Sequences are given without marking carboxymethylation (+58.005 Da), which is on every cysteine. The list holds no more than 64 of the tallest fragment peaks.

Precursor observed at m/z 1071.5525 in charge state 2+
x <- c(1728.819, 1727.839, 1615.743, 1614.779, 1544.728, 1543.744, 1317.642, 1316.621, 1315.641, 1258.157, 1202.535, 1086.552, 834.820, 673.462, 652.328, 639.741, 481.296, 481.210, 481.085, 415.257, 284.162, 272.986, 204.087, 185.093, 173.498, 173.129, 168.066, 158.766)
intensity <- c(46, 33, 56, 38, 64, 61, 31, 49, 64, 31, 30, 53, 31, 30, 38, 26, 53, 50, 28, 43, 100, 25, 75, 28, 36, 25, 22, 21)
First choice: TTVLLADINDFSTVNDIYK - very likely, 90%
Elemental formula: C96H152N22O33
Precursor error: +0.6 ppm
Explained intensity: 39%
Backbone bonds with an ion: 6 of 18
Taxon: Sus scrofa
Residues the ladder does not order: T1-L4, D7-I8, N9-D10, F11-V14, N15-K19
Peak identities:
| m/z | ion |
|---|---|
| 284.162 | b(3)-H2O |
| 1315.641 | y(11) |
| 1543.744 | y(13) |
| 1086.552 | y(9) |
| 415.257 | b(4) |
| 652.328 | y(5) |
| 1614.779 | y(14) |
| 1727.839 | y(15) |
| 185.093 | b(2)-H2O |

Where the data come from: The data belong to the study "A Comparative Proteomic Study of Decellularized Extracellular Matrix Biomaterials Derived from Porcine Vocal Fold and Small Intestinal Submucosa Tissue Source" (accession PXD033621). Species: Sus scrofa. The sample: material: vocal fold; treatment: decellularized. The digest was prepared with trypsin. The mass spectrometer was Orbitrap Fusion.